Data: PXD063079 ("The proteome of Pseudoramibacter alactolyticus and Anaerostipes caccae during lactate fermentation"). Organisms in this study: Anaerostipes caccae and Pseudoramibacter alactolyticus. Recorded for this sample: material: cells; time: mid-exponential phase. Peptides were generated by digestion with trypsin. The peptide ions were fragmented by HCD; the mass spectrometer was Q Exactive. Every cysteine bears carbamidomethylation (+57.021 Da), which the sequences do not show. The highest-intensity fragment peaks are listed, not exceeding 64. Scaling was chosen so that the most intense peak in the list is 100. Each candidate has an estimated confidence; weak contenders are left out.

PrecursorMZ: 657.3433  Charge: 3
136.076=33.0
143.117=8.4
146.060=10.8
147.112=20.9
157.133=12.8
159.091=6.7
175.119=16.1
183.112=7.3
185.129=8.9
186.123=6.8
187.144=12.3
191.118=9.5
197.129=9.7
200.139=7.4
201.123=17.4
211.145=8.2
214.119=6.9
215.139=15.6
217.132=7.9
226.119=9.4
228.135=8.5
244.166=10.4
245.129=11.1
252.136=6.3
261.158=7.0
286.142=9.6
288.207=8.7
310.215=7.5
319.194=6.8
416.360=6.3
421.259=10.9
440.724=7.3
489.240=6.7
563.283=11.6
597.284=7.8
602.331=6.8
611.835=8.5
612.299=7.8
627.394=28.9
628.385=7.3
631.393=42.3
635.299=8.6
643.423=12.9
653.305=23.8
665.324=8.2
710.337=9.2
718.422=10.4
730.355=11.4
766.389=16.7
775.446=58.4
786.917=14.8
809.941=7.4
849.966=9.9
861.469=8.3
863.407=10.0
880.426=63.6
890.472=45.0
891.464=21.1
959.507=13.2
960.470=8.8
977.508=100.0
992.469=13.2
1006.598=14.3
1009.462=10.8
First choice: TNHSGGVLGGISDGSPLVFR [0.99]
Modified residues: none
Molecular formula: C85H136N26O28
Precursor mass error: +3.2 ppm
Bonds covered: 10 of 19
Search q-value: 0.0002
Species: Anaerostipes caccae
Measured neutral mass: 1969.008 Da
What each peak is: 175.12 y1 | 183.11 internal IS-H2O | 201.12 internal IS | 211.15 internal PL | 214.12 internal GGV | 228.14 internal LGG | 310.22 internal PLV | 421.26 y3 | 440.72 b10²⁺ | 631.39 y5 | 635.30 b7-H2O | 653.31 b7 | 710.34 b16-NH3²⁺ | 718.42 y6 | 766.39 b8 | 775.45 y7 | 863.41 b10-NH3 | 880.43 b10 | 890.47 y8 | 959.51 y9-H2O | 960.47 y9-NH3 | 977.51 y9